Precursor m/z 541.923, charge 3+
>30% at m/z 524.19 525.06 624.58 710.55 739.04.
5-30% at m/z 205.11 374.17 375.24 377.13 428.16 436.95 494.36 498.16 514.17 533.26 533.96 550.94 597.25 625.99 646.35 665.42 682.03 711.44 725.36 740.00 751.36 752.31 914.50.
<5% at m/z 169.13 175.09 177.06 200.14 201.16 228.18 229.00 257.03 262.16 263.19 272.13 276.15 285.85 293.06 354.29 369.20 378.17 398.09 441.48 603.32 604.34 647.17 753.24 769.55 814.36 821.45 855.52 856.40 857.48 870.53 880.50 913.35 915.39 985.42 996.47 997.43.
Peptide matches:
1. FGGDFLDFQVHE(cam)R 0.35
2. FGGDFLDFQVH(cam)ER 0.35
Neutral mass: 1622.747 Da
Fragment annotation for the leading candidate: 739.04 (y12++) | 710.55 (y11++) | 524.19 (b5) | 624.58 (y9++) | 436.95 (y6++) | 205.11 (b2) | 377.13 (b4) | 550.94 (y8++) | 494.36 (y7++) | 514.17 (b9++) | 498.16 (y3) | 597.25 (y4) | 428.16 (y6-NH3++ or y6-H2O++) | 682.03 (y10++) | 378.17 (b4 isotope) | 177.06 (a2) | 262.16 (b3) | 175.09 (y1)

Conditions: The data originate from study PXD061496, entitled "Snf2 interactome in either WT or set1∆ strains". Species of origin: Saccharomyces cerevisiae. Sample conditions: material: Snf2-GFP affinity purification; extract: GFP nanobody pull-down, in-gel trypsin digest. Digestion protease: trypsin. The measurements were made on Orbitrap Fusion. Low-resolution MS/MS; allow 0.5 m/z on fragment masses.